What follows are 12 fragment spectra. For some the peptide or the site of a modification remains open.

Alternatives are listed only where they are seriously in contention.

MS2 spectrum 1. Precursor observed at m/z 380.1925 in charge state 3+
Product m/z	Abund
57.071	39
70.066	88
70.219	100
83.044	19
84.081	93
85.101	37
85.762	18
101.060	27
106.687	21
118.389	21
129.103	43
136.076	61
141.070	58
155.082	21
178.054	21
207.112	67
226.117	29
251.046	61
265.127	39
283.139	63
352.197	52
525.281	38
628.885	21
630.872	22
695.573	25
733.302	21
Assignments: none
Candidate sequences: no reliable match

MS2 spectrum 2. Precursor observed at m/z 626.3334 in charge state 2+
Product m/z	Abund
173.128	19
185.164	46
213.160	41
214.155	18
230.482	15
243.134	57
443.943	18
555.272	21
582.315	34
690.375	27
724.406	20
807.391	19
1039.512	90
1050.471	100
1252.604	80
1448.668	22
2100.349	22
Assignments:
724.406 y6
1039.512 y9
213.160 b2
185.164 a2
Candidate sequences:
* VLADEYGPFLK: low, 60%
* another sequence or form: low, 40%

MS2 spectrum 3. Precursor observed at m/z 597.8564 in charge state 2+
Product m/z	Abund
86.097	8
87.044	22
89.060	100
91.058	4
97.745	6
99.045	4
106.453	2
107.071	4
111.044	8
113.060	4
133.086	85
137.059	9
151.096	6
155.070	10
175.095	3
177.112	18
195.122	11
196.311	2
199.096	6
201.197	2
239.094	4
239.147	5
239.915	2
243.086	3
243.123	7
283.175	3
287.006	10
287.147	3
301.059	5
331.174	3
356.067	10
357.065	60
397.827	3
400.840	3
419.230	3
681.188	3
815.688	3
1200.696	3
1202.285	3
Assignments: none
Candidate sequences: unknown

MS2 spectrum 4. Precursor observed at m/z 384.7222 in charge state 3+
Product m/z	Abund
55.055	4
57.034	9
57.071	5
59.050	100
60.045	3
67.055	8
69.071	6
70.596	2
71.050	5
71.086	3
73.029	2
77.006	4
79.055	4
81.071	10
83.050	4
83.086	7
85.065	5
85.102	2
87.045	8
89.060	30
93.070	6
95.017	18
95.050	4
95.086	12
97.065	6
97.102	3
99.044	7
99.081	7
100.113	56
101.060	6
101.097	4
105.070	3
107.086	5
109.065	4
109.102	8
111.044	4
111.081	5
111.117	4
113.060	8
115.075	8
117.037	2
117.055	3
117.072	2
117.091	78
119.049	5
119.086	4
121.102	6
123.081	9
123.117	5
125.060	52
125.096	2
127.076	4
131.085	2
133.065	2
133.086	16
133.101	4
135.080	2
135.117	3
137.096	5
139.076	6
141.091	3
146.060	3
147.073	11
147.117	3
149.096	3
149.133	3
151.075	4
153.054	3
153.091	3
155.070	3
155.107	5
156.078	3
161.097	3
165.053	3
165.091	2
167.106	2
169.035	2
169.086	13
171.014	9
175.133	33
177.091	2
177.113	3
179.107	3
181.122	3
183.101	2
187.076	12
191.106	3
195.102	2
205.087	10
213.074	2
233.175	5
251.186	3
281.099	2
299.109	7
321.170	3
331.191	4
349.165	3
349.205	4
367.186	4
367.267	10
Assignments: none
Candidate sequences: not identified

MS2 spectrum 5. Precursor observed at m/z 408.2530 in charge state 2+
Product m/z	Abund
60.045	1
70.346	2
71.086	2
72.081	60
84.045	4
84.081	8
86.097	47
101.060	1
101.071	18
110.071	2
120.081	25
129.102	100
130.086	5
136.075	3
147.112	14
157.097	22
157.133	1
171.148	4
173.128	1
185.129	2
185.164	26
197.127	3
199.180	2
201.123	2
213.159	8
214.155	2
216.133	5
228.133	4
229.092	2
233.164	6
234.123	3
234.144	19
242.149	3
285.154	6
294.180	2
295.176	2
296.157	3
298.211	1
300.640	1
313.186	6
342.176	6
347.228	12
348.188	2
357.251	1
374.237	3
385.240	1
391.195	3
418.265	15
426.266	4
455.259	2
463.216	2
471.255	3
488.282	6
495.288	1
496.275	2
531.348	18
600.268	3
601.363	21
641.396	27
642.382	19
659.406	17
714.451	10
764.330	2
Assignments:
147.112 y1
234.144 y2
347.228 y3
418.265 y4
531.348 y5
659.406 y6
157.097 b2
285.154 b3
130.086 y1-NH3
216.133 y2-H2O
201.123 y4-NH3++
641.396 y6-H2O
642.382 y6-NH3
129.102 a2
157.133 internal-LA-CO
185.129 internal-LA
214.155 internal-QL-CO
228.133 internal-VQ
242.149 internal-QL
298.211 internal-LAL
313.186 internal-QLA
385.240 internal-LALS
60.045 Imm-S
72.081 Imm-V
84.045 Imm-Q-NH3
84.081 Imm-K-NH3
86.097 Imm-L/I
101.071 Imm-Q
Candidate sequences:
* GVQLALSK: fairly high, 90%

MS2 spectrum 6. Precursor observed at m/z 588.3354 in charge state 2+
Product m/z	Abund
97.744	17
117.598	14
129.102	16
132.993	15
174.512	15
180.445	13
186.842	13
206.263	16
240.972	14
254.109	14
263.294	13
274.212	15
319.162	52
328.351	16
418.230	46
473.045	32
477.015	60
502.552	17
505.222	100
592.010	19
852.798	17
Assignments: none
Candidate sequences: unassigned

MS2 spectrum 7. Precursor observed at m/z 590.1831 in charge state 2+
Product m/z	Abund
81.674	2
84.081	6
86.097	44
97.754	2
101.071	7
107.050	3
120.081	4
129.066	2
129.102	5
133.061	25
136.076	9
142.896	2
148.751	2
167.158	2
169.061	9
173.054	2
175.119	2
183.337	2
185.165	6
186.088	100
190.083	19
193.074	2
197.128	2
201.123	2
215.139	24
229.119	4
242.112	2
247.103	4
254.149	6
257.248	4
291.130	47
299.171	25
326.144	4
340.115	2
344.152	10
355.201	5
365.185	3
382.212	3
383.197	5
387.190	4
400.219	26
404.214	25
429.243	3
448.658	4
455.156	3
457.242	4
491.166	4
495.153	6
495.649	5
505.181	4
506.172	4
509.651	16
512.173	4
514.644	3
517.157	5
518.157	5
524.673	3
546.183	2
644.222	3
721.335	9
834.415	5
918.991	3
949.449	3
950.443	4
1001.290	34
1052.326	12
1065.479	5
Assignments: none
Candidate sequences: not identified

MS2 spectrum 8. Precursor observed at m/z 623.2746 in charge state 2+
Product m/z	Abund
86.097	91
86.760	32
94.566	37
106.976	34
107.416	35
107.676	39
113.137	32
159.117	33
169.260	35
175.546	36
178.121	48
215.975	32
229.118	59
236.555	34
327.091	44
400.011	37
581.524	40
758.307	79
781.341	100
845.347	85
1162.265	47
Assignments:
758.307 y6
845.347 y7
229.118 b2
86.097 Imm-L/I
Candidate sequences:
* IDTASGSYM[Oxidation]ER: medium, 75%
* another sequence or form: very low, 25%

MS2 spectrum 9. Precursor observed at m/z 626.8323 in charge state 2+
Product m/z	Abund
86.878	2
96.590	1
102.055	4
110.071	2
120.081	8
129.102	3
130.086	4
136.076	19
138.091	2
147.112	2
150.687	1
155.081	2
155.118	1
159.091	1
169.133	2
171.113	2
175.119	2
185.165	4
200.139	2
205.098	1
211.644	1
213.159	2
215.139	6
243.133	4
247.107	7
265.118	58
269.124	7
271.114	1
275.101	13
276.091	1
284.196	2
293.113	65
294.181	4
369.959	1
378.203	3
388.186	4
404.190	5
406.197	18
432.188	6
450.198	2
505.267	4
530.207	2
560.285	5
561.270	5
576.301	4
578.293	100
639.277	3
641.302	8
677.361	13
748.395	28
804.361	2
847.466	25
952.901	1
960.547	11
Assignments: none
Candidate sequences: unknown

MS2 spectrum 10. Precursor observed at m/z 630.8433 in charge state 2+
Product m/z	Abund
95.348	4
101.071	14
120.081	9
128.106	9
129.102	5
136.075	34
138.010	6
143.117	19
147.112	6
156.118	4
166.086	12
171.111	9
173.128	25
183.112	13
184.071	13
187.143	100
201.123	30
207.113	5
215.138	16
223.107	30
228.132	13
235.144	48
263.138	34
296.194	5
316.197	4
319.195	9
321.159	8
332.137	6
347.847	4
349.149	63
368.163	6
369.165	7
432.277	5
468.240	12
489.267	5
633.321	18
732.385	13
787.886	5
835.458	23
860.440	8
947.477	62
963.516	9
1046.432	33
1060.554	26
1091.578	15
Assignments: none
Candidate sequences: unknown

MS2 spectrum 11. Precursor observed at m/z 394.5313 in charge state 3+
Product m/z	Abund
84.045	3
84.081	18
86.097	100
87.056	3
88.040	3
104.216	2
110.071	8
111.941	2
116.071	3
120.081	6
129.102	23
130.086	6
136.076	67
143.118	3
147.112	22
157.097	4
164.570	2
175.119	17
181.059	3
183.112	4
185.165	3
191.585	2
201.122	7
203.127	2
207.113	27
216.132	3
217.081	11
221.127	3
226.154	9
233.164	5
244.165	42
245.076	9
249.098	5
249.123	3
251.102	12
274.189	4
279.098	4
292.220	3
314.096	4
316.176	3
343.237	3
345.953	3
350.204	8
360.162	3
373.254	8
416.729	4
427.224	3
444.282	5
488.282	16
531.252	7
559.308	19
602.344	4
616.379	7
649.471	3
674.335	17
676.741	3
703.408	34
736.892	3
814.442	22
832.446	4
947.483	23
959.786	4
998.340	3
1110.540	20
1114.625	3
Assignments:
147.112 y1
832.446 y7
416.729 y7++
947.483 y8
129.102 y1-H2O
130.086 y1-NH3
814.442 y7-H2O
207.113 a2
84.045 Imm-E-H2O
84.081 Imm-K-NH3
86.097 Imm-L/I
88.040 Imm-D
120.081 Imm-F
Candidate sequences:
* SFDTLRDAEK: low, 50%
* another sequence or form: low, 50%

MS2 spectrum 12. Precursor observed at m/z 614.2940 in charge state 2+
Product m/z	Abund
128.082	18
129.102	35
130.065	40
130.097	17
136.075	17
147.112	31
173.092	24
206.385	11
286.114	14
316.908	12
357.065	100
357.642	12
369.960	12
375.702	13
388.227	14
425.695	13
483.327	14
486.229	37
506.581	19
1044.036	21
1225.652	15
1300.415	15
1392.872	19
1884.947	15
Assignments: none
Candidate sequences: not identified

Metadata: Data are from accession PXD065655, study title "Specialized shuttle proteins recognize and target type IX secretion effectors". Organism of origin: Flavobacterium johnsoniae. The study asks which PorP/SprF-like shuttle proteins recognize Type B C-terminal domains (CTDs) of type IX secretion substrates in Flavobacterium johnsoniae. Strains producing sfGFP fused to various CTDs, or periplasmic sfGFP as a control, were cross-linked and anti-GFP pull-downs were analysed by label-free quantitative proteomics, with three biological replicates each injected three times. The sample was digested using trypsin. For these measurements the instrument was Q Exactive Plus. Fragments with a clear isotope pattern were recalculated as singly charged ions.